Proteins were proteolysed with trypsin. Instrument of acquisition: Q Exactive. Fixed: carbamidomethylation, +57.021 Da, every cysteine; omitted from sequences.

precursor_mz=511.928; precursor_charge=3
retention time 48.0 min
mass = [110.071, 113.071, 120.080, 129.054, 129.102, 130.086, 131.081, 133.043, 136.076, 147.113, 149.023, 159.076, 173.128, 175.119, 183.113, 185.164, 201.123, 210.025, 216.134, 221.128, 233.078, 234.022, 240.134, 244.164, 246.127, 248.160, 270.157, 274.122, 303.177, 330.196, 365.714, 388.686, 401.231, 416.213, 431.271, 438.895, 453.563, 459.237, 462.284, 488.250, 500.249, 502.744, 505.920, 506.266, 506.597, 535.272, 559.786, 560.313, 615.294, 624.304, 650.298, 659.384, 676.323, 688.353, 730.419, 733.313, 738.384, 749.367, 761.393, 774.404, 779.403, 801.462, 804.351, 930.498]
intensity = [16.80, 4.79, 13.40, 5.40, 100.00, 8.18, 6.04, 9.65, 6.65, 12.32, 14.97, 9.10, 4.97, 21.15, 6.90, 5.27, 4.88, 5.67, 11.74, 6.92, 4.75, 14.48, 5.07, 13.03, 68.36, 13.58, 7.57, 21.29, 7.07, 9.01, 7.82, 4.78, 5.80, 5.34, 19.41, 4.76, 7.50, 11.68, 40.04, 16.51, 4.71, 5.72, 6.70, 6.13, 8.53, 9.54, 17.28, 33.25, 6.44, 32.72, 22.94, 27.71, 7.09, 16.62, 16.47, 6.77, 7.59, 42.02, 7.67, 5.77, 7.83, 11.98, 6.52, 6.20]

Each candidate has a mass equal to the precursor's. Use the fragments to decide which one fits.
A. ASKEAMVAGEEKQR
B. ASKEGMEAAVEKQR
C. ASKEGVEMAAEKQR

Option B, ASKEGMEAAVEKQR.

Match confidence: near certain
Peak identities: y4 (560.313), y11^2 (624.304), y5 (659.384), y1 (175.119), y3 (431.271), y10^2 (559.786), y12^2 (688.353), y13^3 (488.250), y6 (730.419), y7 (801.462), y12^3 (459.237), b2 (159.076), y5^2 (330.196), y6^2 (365.714), y2 (303.177), b7 (733.313), parent-H2O^3 (505.920), b8 (804.351), y11-H2O^2 (615.294), y8 (930.498), a2 (131.081), y7^2 (401.231), b4 (416.213)